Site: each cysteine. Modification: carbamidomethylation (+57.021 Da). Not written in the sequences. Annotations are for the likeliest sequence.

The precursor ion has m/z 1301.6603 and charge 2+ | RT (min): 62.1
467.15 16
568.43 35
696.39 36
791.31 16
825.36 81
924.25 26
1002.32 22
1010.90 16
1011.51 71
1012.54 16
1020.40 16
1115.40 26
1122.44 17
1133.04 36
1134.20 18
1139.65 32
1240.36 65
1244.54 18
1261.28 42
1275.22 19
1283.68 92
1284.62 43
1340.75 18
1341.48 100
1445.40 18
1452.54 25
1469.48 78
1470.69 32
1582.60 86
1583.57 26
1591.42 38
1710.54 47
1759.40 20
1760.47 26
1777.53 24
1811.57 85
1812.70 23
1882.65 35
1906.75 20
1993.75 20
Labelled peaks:
y5 467.15
y8 696.39
b8 791.31
y9 825.36
y10 924.25
b10-H2O 1002.32
y11 1011.51
y11 13C 1012.54
b10 1020.40
b11-H2O 1115.40
y12-NH3 1122.44
y12 1139.65
y13 1240.36
y25++ or b12-NH3 1244.54
b12 1261.28
y14 1341.48
b14-H2O 1445.40
y15-NH3 1452.54
y15 1469.48
y16 1582.60
y16 13C 1583.57
b15 1591.42
y17 1710.54
b17-NH3 1760.47
b17 1777.53
y18 1811.57
y18 13C 1812.70
y19 1882.65
b18 1906.75
y20-NH3 1993.75
Putative IDs:
1. NGFSSVQATQLQTTQSVEGATGSAVK[Label:13C(6)], 99%
PTMs: a heavy SILAC label on K26; Calculated monoisotopic mass: 2601.2978 Da; Precursor error: +3.2 ppm; Backbone bonds with an ion: 13 of 25; Precursor neutral mass: 2601.306 Da

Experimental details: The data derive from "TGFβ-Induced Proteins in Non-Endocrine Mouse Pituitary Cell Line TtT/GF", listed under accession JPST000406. The sample under study is from Mus musculus. Recorded for this sample: strain: TtT/GF; material: cultured cells; silac mix: vehicle (light) and SB431542 TGFβ receptor I inhibitor (heavy); fraction: fraction 8. The protease here was trypsin. Spectra from LTQ Orbitrap. Fragment m/z values are accurate only to about 0.5.